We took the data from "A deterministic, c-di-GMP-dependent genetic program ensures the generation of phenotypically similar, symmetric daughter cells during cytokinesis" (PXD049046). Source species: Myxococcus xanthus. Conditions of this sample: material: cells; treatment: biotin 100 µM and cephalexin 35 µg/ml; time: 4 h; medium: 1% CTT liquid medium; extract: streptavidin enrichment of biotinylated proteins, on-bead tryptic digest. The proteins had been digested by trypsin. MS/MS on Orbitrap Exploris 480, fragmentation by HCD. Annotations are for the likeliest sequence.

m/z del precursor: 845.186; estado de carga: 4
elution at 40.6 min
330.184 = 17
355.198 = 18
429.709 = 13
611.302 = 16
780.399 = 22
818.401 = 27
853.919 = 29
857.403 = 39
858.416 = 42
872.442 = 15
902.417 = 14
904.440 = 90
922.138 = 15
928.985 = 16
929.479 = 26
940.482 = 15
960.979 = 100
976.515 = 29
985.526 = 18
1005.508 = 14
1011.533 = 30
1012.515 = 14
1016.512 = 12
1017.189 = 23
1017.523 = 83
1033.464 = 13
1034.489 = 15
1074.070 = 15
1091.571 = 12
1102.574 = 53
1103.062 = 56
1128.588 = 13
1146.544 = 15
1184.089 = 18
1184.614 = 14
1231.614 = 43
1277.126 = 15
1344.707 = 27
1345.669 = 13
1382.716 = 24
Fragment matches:
y6	780.399
y8	976.515
y13 2+	818.401
y14 2+	853.919
y15 2+	904.440
y16 2+	960.979
y17 2+	1017.523
y18 2+	1074.070
y19 2+	1102.574
y20 2+	1184.089
y22 2+	1277.126
b3	330.184
b9	940.482
b10	1011.533
b12	1231.614
b13	1344.707
y3-H2O	355.198
y15-CH4SO 2+	872.442
y16-CH4SO 2+	928.985
y17-CH4SO 2+	985.526
internal-PSTPLD	611.302
y16-CH4SO 2+ isotope	929.479
Interpretation: VVMPSTPLDAYGLLITAC(cam)QEKNPVM(ox)FLEPK (0.90)
PTMs: carbamidomethylation on C18 and oxidation on M25
Monoisotopic mass: 3376.7121 Da
Matched intensity: 67%
Bond coverage: 13 of 29
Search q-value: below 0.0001
Measured neutral mass: 3376.715 Da